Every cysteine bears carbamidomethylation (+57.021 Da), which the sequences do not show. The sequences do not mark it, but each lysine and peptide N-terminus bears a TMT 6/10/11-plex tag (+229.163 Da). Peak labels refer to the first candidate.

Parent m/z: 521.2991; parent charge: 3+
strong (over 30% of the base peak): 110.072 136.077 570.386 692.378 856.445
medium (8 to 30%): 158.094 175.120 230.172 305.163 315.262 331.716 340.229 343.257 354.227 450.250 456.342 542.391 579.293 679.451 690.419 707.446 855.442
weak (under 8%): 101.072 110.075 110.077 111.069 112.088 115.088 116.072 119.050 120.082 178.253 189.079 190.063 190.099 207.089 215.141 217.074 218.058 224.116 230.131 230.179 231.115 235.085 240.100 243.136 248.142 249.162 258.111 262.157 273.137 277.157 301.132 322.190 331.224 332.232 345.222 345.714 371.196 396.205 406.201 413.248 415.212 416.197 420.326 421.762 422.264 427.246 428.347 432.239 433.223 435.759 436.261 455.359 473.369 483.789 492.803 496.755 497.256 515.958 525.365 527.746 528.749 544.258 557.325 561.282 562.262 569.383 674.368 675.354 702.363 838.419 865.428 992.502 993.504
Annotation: 570.386 b3; 110.072 Imm-H; 692.378 y5; 136.077 Imm-Y; 456.342 b2; 855.442 y6; 579.293 y4; 343.257 b1; 175.120 y1; 230.172 intact tag; 450.250 y3; 707.446 b4; 354.227 b4 2+; 690.419 b4-NH3; 542.391 a3; 305.163 y2-NH3; 158.094 y1-NH3; 315.262 a1; 679.451 a4; 345.714 b4-NH3 2+; 249.162 int(YL-CO); 120.082 Imm-F; 371.196 int(LEQ); 433.223 y3-NH3; 258.111 int(EQ); 322.190 y2; 277.157 int(YL); 243.136 int(LE); 273.137 int(HY-CO); 428.347 a2; 561.282 y4-H2O; 240.100 int(EQ-H2O); 301.132 int(HY); 215.141 int(LE-CO); 101.072 Imm-Q; 345.222 b4-H2O 2+; 112.088 Imm-R-NH3; 436.261 b5 2+ 13C; 675.354 y5-NH3; 435.759 b5 2+; 838.419 y6-NH3; 406.201 int(YLE); 483.789 b6-NH3 2+; 992.502 y7; 427.246 b5-NH3 2+; 674.368 y5-H2O; 562.262 y4-NH3; 496.755 y7 2+; 432.239 y3-H2O
Top hit: LLNHYLEQFR (99%)
Molecular formula: C70[13C]4H113N18[15N]O18 | Precursor mass error: +8.9 ppm | Share of listed intensity explained: 81% | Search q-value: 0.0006 | Organism: Desulfitobacterium hafniense | Precursor neutral mass: 1560.875 Da | Order taken from the database: none

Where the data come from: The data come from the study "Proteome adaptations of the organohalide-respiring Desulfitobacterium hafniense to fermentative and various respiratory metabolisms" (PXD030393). The sample under study is from Desulfitobacterium hafniense DCB-2. Experimental condition: strain: DCB-2; material: cells; extract: OFF-Gel peptide fraction; fraction: 09. Enzyme used for proteolysis: trypsin. The measurements used Orbitrap Fusion Lumos as the mass spectrometer and HCD for fragmentation.